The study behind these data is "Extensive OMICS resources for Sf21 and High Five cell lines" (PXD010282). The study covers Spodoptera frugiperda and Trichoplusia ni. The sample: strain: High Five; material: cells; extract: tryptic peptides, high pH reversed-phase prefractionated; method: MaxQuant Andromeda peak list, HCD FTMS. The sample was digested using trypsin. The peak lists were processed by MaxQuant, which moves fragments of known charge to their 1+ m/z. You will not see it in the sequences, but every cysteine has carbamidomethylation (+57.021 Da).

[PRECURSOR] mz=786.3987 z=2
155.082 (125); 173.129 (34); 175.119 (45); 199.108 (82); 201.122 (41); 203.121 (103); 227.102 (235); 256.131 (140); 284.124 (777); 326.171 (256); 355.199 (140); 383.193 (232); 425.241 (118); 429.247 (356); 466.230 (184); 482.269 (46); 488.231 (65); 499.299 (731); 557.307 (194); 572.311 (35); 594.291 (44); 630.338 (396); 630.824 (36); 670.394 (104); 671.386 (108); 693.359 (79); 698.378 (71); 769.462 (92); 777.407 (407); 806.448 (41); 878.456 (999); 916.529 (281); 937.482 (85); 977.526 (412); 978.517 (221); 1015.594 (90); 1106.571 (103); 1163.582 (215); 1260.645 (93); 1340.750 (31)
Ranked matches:
#1 [-17.0265]-QSLPGEVTFMPLNR (0.99)
Mass error: +0.9 ppm; Backbone bonds with an ion: 9 of 13; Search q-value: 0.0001; Order not fixed by the main ion series: Q1-L3, P11-N13
Fragment assignments: 878.456 -> y(7); 284.124 -> PGE internal; 499.299 -> y(4); 977.526 -> y(8); 777.407 -> y(6); 630.338 -> y(5); 383.193 -> PGEV internal; 1163.582 -> y(10); 466.230 -> b(5); 355.199 -> SLPG internal; 155.082 -> PG internal; 1106.571 -> y(9); 1260.645 -> y(11); 482.269 -> y(4)-17; 175.119 -> y(1); 201.122 -> SL internal; 630.824 -> y(11)^2+; 173.129 -> SL-28 internal